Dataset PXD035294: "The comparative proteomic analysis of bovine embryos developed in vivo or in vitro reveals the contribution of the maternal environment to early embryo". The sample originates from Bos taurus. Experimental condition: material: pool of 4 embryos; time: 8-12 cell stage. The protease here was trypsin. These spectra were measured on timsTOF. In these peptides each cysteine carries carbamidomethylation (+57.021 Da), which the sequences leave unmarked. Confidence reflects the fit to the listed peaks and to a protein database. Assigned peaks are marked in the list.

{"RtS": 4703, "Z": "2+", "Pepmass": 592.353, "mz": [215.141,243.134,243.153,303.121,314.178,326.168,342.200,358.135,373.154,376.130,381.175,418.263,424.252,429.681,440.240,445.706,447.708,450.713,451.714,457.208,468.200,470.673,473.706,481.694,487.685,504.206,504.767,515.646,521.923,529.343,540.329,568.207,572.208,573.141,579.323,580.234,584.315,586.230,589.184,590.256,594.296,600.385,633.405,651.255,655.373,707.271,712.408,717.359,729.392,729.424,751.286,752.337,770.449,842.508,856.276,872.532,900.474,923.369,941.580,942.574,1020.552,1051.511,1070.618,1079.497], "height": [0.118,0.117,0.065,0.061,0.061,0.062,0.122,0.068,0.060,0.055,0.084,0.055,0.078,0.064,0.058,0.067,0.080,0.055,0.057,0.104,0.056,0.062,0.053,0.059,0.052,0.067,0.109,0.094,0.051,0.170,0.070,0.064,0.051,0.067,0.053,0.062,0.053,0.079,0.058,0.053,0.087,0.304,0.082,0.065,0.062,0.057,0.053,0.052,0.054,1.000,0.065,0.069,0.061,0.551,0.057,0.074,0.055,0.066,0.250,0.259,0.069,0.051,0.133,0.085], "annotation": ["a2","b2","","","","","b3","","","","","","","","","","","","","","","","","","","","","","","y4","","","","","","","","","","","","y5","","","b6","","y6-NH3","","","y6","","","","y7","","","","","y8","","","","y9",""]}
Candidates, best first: {"LEVLEAILQR": "very high"}
Modified residues: none; Bonds covered: 6 of 9; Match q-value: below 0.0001